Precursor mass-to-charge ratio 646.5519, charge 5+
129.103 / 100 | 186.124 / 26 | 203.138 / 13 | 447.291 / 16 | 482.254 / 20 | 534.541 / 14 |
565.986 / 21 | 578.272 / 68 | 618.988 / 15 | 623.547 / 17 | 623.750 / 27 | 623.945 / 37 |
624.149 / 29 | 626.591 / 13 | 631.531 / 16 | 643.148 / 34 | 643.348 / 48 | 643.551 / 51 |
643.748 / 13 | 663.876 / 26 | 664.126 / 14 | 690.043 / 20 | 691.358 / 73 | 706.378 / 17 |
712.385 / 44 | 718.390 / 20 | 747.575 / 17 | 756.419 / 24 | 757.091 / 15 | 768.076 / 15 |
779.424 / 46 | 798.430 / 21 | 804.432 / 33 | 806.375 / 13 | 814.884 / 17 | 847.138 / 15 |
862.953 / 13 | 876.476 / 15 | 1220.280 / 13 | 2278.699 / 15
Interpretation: DVRLIERRGRDEATGEVLSLSGKLGGTRMG (prob. 60%) / none of these (prob. 40%)
Neutral mass: 3227.723 Da
Peak identities:
129.103 / 100 (unassigned) | 186.124 / 26 (unassigned) | 203.138 / 13 (unassigned) | 447.291 / 16 (unassigned) | 482.254 / 20 (y10^2) | 534.541 / 14 (unassigned) |
565.986 / 21 (unassigned) | 578.272 / 68 (y6) | 618.988 / 15 (unassigned) | 623.547 / 17 (y29^5) | 623.750 / 27 (y29^5 M+1) | 623.945 / 37 (y29^5 M+2) |
624.149 / 29 (y29^5 M+3) | 626.591 / 13 (unassigned) | 631.531 / 16 (unassigned) | 643.148 / 34 (parent-NH3^5) | 643.348 / 48 (parent-NH3^5 M+1) | 643.551 / 51 (parent-NH3^5 M+2) |
643.748 / 13 (parent-NH3^5 M+3) | 663.876 / 26 (unassigned) | 664.126 / 14 (unassigned) | 690.043 / 20 (unassigned) | 691.358 / 73 (y7) | 706.378 / 17 (unassigned) |
712.385 / 44 (unassigned) | 718.390 / 20 (b19^3) | 747.575 / 17 (unassigned) | 756.419 / 24 (unassigned) | 757.091 / 15 (unassigned) | 768.076 / 15 (unassigned) |
779.424 / 46 (unassigned) | 798.430 / 21 (unassigned) | 804.432 / 33 (unassigned) | 806.375 / 13 (unassigned) | 814.884 / 17 (unassigned) | 847.138 / 15 (unassigned) |
862.953 / 13 (b15^2) | 876.476 / 15 (y9) | 1220.280 / 13 (unassigned) | 2278.699 / 15 (unassigned)

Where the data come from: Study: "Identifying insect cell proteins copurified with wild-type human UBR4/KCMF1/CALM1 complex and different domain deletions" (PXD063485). Taxonomy: Trichoplusia ni. The proteins had been digested by Asp-N. Data were collected with HCD fragmentation on Orbitrap Exploris 480.